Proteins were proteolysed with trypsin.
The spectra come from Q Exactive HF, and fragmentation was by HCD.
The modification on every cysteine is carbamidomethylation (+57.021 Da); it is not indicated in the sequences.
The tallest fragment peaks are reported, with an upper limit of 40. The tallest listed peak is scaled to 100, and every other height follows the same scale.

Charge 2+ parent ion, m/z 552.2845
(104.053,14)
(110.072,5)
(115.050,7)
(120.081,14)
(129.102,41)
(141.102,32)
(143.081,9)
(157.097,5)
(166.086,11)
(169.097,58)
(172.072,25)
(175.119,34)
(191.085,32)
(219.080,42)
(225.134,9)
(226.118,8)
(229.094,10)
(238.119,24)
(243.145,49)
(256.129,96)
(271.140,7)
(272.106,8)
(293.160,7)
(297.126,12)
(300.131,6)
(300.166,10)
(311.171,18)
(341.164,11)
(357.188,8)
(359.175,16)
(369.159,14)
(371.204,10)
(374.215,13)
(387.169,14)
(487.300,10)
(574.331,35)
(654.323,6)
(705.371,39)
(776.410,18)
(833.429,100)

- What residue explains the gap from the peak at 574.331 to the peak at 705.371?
  Measured gap 131.040 versus residue mass 131.040: a match to methionine (M).

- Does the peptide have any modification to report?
  No reportable modification.

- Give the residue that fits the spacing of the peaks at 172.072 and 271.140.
  The match is valine (V): gap 99.068, residue mass 99.068.

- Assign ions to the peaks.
  104.053 Imm-M | 115.050 b_2 | 172.072 b_3 | 175.119 y_1 | 243.145 a_4 | 271.140 b_4 | 357.188 y_3-NH3 | 359.175 VGAM internal | 374.215 y_3 | 487.300 y_4 | 574.331 y_5 | 705.371 y_6 | 776.410 y_7 | 833.429 y_8

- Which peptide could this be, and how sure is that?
  1) GGGVGAMSIAQR	99%

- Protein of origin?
  Dynein regulatory complex subunit 7 (CHLRE_14g612700v5, A0A2K3CXC4), residues 1067 to 1078.

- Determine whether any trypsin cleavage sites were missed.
  Zero.

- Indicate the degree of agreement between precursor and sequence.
  Error -0.8 ppm vs. calculated m/z 552.2849.

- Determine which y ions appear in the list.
  y1, y3, y4, y5, y6, y7 and y8.